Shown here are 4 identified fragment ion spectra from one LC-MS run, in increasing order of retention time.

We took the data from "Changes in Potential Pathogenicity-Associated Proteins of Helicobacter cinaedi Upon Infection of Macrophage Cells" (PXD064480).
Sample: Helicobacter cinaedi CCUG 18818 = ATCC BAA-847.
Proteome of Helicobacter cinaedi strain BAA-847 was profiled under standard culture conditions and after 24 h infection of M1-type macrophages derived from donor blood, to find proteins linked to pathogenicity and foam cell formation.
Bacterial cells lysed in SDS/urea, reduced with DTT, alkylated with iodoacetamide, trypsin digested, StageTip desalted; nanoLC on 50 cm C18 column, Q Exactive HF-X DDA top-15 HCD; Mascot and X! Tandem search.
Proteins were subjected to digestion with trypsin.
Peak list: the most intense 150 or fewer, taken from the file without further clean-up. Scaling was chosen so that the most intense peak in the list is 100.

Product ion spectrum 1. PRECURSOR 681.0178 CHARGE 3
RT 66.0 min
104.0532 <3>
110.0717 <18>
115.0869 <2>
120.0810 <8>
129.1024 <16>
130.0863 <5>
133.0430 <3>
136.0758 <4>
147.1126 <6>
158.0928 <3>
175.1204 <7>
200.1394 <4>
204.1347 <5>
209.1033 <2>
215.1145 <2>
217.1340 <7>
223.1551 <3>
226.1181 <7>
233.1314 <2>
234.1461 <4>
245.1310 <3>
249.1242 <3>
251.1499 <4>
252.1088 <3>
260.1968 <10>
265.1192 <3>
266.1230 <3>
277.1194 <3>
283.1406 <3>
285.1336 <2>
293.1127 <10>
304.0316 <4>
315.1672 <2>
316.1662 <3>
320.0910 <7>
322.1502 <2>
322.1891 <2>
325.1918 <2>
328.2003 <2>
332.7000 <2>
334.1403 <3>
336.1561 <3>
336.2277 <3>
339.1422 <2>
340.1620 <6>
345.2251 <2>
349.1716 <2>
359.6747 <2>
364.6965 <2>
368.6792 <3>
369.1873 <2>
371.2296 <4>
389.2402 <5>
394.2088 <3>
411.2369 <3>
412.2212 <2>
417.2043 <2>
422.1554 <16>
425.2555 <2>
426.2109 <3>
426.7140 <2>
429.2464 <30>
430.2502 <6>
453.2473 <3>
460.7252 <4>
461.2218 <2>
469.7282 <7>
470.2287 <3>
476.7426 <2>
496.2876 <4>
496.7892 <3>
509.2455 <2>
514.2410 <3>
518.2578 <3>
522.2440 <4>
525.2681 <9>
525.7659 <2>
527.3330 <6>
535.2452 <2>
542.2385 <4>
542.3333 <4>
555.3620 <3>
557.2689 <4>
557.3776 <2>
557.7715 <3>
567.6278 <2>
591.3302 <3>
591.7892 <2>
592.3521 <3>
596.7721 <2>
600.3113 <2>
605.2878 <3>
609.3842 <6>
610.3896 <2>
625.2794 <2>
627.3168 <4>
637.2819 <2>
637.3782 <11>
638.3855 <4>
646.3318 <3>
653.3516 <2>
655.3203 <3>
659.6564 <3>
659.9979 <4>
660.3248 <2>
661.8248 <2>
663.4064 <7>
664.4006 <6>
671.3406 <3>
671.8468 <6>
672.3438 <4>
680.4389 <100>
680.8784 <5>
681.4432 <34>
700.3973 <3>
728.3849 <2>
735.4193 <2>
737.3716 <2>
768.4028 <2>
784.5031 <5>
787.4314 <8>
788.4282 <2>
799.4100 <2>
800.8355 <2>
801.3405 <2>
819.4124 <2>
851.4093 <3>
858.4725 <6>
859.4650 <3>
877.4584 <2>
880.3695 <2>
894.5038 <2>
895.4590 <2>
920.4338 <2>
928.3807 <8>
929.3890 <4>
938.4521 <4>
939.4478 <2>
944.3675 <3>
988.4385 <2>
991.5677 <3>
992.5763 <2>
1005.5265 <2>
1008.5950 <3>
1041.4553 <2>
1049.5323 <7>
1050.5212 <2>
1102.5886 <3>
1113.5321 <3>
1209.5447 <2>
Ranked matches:
* TTHIFHNSPFASSALPQGK with an M+1 precursor	0.99
PTMs: none; Chemical formula: C92H138N26O27; Intensity explained: 29%; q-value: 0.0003; Precursor neutral mass: 2040.032 Da (M+1 peak); Residues whose order the peaks leave open: T1-H3, S13-A14, P16-Q17
Ions assigned: 110.0717 = H immonium, 120.0810 = F immonium, 129.1024 = y1-H2O, 130.0863 = y1-NH3, 147.1126 = y1, 204.1347 = y2, 283.1406 = internal PQG, 315.1672 = y3-NH3, 316.1662 = internal PFA, 322.1502 = b3-H2O, 339.1422 = internal HNS, 340.1620 = b3, 369.1873 = b6²⁺, 411.2369 = y4-H2O, 412.2212 = y4-NH3, 417.2043 = b7-H2O²⁺, 426.2109 = b7²⁺, 426.7140 = b7²⁺ isotope, 429.2464 = y4, 430.2502 = y4 isotope, 453.2473 = b4, 460.7252 = b8-H2O²⁺, 469.7282 = b8²⁺, 470.2287 = b8²⁺ isotope, 509.2455 = b9-H2O²⁺, 518.2578 = b9²⁺, 542.3333 = y5, 567.6278 = y16³⁺, 591.7892 = b10²⁺, 600.3113 = b5, 627.3168 = b11²⁺, 661.8248 = b12-H2O²⁺, 700.3973 = y7, 737.3716 = b6, 787.4314 = y8, 788.4282 = y8 isotope, 851.4093 = b7, 858.4725 = y9, 920.4338 = b8-H2O, 938.4521 = b8, 939.4478 = b8 isotope, 1005.5265 = y10, 1102.5886 = y11

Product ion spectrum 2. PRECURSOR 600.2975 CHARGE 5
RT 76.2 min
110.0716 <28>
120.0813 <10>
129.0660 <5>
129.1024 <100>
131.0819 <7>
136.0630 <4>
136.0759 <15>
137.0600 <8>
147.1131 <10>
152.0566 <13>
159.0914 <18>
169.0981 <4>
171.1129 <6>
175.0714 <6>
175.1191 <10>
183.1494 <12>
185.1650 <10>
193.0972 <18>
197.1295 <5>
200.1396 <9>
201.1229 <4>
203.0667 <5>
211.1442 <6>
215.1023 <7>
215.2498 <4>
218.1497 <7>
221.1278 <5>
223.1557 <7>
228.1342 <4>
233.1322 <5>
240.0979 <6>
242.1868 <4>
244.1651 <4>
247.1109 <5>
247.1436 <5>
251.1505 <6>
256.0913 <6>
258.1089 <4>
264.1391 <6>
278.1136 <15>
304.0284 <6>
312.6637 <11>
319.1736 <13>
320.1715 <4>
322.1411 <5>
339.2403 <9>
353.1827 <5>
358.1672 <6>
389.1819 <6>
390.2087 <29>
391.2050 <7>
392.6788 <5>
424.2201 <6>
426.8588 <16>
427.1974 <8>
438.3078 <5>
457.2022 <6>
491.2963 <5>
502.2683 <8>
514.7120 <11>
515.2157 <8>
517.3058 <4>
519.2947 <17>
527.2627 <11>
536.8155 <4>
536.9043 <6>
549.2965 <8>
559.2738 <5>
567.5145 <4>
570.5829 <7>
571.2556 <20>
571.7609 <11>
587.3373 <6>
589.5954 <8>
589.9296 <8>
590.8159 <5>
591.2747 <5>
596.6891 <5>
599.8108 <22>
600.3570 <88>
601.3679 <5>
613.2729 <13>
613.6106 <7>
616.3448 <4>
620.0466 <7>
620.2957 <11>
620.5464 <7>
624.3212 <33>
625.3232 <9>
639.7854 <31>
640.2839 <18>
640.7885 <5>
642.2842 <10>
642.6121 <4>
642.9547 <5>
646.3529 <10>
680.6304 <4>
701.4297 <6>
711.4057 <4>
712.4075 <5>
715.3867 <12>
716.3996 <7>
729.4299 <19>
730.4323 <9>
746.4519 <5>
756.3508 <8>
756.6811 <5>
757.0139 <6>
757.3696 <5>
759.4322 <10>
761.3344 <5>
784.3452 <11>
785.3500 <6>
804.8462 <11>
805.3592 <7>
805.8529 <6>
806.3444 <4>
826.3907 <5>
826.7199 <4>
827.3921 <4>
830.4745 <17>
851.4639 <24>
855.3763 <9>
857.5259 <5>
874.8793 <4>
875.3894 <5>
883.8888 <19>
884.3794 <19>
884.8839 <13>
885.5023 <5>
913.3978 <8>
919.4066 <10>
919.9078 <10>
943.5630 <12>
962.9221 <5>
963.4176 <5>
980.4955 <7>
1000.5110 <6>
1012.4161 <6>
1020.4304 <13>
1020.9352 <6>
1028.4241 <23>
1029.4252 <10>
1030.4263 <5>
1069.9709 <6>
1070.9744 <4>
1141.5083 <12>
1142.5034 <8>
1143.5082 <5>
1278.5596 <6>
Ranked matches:
* KYNLPLKVDSAGTSGWHIDEC[+57.0215]PHAGSR with an M+2 precursor	0.99
PTMs: carbamidomethylation on C21; Chemical formula: C130H199N39O41S; Intensity explained: 54%; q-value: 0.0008; Precursor neutral mass: 2996.451 Da (M+2 peak); Residues whose order the peaks leave open: K1-L4, G15-W16, G25-S26
Ions assigned: 110.0716 = H immonium, 129.0660 = internal AG, 136.0759 = Y immonium, 159.0914 = W immonium, 175.0714 = internal DS-CO, 175.1191 = y1, 183.1494 = internal LP-CO, 200.1396 = internal NL-CO, 203.0667 = internal DS, 211.1442 = internal LP, 215.1023 = internal VD, 223.1557 = internal HI-CO, 228.1342 = internal NL, 242.1868 = internal LK, 251.1505 = internal HI, 264.1391 = y5²⁺, 278.1136 = internal YN, 312.6637 = y6²⁺, 319.1736 = y3, 339.2403 = internal PLK, 389.1819 = b3-NH3, 390.2087 = y4, 392.6788 = y7²⁺, 426.8588 = y11³⁺, 427.1974 = y11³⁺ isotope, 438.3078 = internal PLKV, 457.2022 = y8²⁺, 491.2963 = a4, 502.2683 = b4-NH3, 514.7120 = y9²⁺, 515.2157 = y9²⁺ isotope, 519.2947 = b4, 527.2627 = y5, 536.9043 = y14³⁺, 570.5829 = y15³⁺, 571.2556 = y10²⁺, 571.7609 = y10²⁺ isotope, 589.5954 = y16³⁺, 589.9296 = y16³⁺ isotope, 613.2729 = y17³⁺, 613.6106 = y17³⁺ isotope, 616.3448 = b5, 624.3212 = y6, 625.3232 = y6 isotope, 639.7854 = y11²⁺, 640.2839 = y11²⁺ isotope, 640.7885 = y11²⁺ 2nd isotope, 642.2842 = y18³⁺, 680.6304 = y19³⁺, 701.4297 = a6, 712.4075 = b6-NH3, 729.4299 = b6, 730.4323 = b6 isotope, 756.3508 = y21³⁺, 756.6811 = y21³⁺ isotope, 757.0139 = y21³⁺ 2nd isotope, 761.3344 = y13²⁺, 784.3452 = y7, 785.3500 = y7 isotope, 804.8462 = y14²⁺, 826.3907 = y23³⁺, 826.7199 = y23³⁺ isotope, 855.3763 = y15²⁺, 857.5259 = b7, 874.8793 = y16-H2O²⁺, 883.8888 = y16²⁺, 913.3978 = y8, 919.4066 = y17²⁺, 919.9078 = y17²⁺ isotope, 962.9221 = y18²⁺, 963.4176 = y18²⁺ isotope, 1020.4304 = y19²⁺, 1020.9352 = y19²⁺ isotope, 1028.4241 = y9, 1029.4252 = y9 isotope, 1030.4263 = y9 2nd isotope, 1069.9709 = y20²⁺, 1141.5083 = y10, 1142.5034 = y10 isotope, 1143.5082 = y10 2nd isotope, 1278.5596 = y11

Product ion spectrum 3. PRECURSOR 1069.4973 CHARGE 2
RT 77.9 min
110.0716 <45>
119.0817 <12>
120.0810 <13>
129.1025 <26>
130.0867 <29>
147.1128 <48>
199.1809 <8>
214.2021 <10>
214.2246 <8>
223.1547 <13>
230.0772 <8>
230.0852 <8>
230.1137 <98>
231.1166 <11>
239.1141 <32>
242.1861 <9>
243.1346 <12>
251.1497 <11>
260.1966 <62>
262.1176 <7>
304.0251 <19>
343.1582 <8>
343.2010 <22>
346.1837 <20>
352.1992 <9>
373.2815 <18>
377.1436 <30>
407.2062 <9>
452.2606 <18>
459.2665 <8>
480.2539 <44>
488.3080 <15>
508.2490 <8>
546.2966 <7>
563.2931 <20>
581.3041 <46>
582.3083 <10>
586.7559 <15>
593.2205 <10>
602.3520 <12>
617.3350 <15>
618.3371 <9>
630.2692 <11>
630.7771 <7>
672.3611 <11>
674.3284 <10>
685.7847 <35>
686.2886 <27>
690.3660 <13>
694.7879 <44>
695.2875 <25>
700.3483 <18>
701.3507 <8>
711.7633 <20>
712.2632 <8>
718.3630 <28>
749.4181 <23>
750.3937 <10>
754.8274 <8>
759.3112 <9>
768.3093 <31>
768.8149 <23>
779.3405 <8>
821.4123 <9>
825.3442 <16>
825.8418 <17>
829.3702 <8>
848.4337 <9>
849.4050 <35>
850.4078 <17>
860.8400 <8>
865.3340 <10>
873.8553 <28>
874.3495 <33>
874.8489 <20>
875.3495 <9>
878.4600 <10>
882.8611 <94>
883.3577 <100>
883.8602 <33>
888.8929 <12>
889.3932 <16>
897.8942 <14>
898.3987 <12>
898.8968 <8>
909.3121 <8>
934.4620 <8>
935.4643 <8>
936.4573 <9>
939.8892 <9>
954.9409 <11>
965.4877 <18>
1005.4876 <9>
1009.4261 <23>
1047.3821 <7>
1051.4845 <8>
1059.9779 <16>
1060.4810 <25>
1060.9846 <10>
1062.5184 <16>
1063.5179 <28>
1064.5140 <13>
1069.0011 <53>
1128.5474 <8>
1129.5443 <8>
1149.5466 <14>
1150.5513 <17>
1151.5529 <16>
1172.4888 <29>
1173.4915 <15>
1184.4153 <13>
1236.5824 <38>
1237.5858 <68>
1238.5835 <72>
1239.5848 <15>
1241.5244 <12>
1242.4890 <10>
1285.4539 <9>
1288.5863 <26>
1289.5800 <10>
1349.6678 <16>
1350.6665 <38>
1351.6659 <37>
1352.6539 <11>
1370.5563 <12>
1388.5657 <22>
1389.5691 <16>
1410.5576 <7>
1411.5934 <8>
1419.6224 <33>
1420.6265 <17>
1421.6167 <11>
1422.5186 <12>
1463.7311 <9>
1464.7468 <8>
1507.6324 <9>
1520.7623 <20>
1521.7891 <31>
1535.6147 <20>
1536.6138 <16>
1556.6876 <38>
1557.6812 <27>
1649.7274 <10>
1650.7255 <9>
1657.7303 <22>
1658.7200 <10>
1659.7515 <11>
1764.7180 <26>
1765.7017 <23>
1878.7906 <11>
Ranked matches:
* TQIHTHMC[+57.0215]YSEFNDIIK with an M+1 precursor	0.99
PTMs: carbamidomethylation on C8; Chemical formula: C93H141N25O29S2; Intensity explained: 66%; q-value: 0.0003; Precursor neutral mass: 2136.980 Da (M+1 peak); Residues whose order the peaks leave open: T1-Q2
Ions assigned: 110.0716 = H immonium, 120.0810 = F immonium, 129.1025 = y1-H2O, 130.0867 = y1-NH3, 147.1128 = y1, 223.1547 = internal IH-CO, 230.0772 = internal ND, 230.1137 = b2, 231.1166 = b2 isotope, 239.1141 = internal HT, 242.1861 = y2-H2O, 251.1497 = internal IH, 260.1966 = y2, 262.1176 = internal FN, 343.1582 = internal NDI, 343.2010 = b3, 352.1992 = internal IHT, 373.2815 = y3, 377.1436 = internal FND, 452.2606 = a4, 480.2539 = b4, 488.3080 = y4, 563.2931 = b5-H2O, 581.3041 = b5, 582.3083 = b5 isotope, 586.7559 = b9²⁺, 602.3520 = y5, 630.2692 = b10²⁺, 685.7847 = b11-H2O²⁺, 686.2886 = b11-H2O²⁺ isotope, 690.3660 = a6, 694.7879 = b11²⁺, 695.2875 = b11²⁺ isotope, 700.3483 = b6-H2O, 701.3507 = b6-H2O isotope, 718.3630 = b6, 749.4181 = y6, 759.3112 = b12-H2O²⁺, 821.4123 = a7, 825.3442 = b13²⁺, 825.8418 = b13²⁺ isotope, 829.3702 = y13²⁺, 849.4050 = b7, 850.4078 = b7 isotope, 873.8553 = b14-H2O²⁺, 874.3495 = b14-NH3²⁺, 874.8489 = b14-NH3²⁺ isotope, 875.3495 = b14-NH3²⁺ 2nd isotope, 878.4600 = y7, 882.8611 = b14²⁺, 883.3577 = b14²⁺ isotope, 883.8602 = b14²⁺ 2nd isotope, 888.8929 = y14-H2O²⁺, 889.3932 = y14-NH3²⁺, 897.8942 = y14²⁺, 898.3987 = y14²⁺ isotope, 898.8968 = y14²⁺ 2nd isotope, 965.4877 = y8, 1009.4261 = b8, 1059.9779 = prec-H2O²⁺, 1060.4810 = prec-NH3²⁺, 1060.9846 = prec-NH3²⁺ isotope, 1069.0011 = prec²⁺, 1128.5474 = y9, 1129.5443 = y9 isotope, 1172.4888 = b9, 1173.4915 = b9 isotope, 1241.5244 = b10-H2O, 1242.4890 = b10-NH3, 1288.5863 = y10, 1289.5800 = y10 isotope, 1370.5563 = b11-H2O, 1388.5657 = b11, 1389.5691 = b11 isotope, 1419.6224 = y11, 1420.6265 = y11 isotope, 1535.6147 = b12, 1536.6138 = b12 isotope, 1556.6876 = y12, 1557.6812 = y12 isotope, 1657.7303 = y13, 1658.7200 = y13 isotope, 1764.7180 = b14

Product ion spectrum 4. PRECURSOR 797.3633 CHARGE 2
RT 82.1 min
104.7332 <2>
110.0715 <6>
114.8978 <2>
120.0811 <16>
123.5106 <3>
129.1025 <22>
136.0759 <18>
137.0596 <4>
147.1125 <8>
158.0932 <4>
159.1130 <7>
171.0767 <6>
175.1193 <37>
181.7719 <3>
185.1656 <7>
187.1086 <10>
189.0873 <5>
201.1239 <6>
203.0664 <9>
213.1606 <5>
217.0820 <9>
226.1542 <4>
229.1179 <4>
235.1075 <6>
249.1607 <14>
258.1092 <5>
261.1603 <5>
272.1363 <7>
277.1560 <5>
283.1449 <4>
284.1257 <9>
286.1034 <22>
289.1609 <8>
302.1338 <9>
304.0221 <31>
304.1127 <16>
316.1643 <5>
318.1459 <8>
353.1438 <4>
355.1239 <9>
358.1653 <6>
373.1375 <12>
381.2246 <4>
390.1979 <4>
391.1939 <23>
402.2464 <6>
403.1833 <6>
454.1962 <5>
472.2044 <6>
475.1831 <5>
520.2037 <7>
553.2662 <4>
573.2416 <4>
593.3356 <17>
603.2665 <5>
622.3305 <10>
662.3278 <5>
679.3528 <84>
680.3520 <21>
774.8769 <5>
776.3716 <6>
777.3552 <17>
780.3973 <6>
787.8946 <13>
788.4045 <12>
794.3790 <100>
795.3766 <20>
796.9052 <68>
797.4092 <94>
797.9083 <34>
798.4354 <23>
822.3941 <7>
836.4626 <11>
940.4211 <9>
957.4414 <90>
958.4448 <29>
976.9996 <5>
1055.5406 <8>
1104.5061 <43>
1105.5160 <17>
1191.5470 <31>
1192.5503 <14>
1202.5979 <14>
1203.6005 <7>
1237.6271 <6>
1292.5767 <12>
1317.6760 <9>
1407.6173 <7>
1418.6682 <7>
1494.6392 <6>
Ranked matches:
* VSDTSFYN[+0.9840]GGYLNR	0.99
PTMs: deamidation on N8; Chemical formula: C70H100N18O25; Mass error: +0.8 ppm; Intensity explained: 57%; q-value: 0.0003; Precursor neutral mass: 1592.712 Da; Residues whose order the peaks leave open: G10-Y11
Ions assigned: 120.0811 = F immonium, 136.0759 = Y immonium, 158.0932 = y1-NH3, 159.1130 = a2, 171.0767 = internal TS-H2O, 175.1193 = y1, 187.1086 = b2, 189.0873 = internal TS, 203.0664 = internal SD, 217.0820 = internal DT, 235.1075 = internal SF, 249.1607 = internal YL-CO, 272.1363 = y2-NH3, 277.1560 = internal YL, 284.1257 = b3-H2O, 286.1034 = internal SDT-H2O, 289.1609 = y2, 302.1338 = b3, 304.1127 = internal SDT, 402.2464 = y3, 403.1833 = b4, 472.2044 = b5-H2O, 622.3305 = y5, 662.3278 = y6-NH3, 679.3528 = y6, 680.3520 = y6 isotope, 777.3552 = y7-NH3, 794.3790 = y7, 795.3766 = y7 isotope, 940.4211 = y8-NH3, 957.4414 = y8, 958.4448 = y8 isotope, 1104.5061 = y9, 1105.5160 = y9 isotope, 1191.5470 = y10, 1192.5503 = y10 isotope, 1292.5767 = y11, 1407.6173 = y12, 1494.6392 = y13